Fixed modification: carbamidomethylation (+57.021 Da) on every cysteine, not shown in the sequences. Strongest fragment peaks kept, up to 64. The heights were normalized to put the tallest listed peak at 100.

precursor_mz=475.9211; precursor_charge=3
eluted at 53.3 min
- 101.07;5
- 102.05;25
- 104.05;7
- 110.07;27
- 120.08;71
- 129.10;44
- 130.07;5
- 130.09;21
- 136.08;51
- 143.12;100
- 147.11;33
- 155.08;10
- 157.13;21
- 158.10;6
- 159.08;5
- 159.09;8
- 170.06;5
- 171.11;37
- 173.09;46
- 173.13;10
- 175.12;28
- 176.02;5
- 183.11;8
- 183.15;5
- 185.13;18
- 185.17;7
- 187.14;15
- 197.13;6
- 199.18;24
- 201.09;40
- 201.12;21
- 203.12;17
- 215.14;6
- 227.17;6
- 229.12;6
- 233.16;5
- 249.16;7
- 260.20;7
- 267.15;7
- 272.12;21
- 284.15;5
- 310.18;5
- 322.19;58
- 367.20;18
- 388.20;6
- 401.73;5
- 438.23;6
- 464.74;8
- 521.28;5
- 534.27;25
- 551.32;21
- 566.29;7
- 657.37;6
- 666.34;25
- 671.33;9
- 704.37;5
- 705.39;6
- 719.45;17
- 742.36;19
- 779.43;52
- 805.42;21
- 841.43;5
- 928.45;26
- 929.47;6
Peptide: AEALISVAHPDFR 0.75; else AEAIISVAHPDFR 0.25
Mass alone cannot separate the I and L versions.
Explained peaks, assuming the first:
- imm. F, 120.08
- y2, 322.19
- a2, 173.09
- b2, 201.09
- y1, 175.12
- imm. H, 110.07
- y8, 928.45
- y4, 534.27
- imm. E, 102.05
- b3, 272.12
- y6, 742.36
- b4-18, 367.20
- y5, 671.33
- y8^2, 464.74
- y9^2, 521.28
- y7, 841.43

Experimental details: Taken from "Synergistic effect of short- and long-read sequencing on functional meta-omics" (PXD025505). Sample conditions: organism: human gut metagenome; material: feces; clinical group: healthy; extract: protein fraction from sequential DNA/RNA/protein extraction, in-gel tryptic digest. Peptides were generated by digestion with trypsin. Instrument = Q Exactive HF.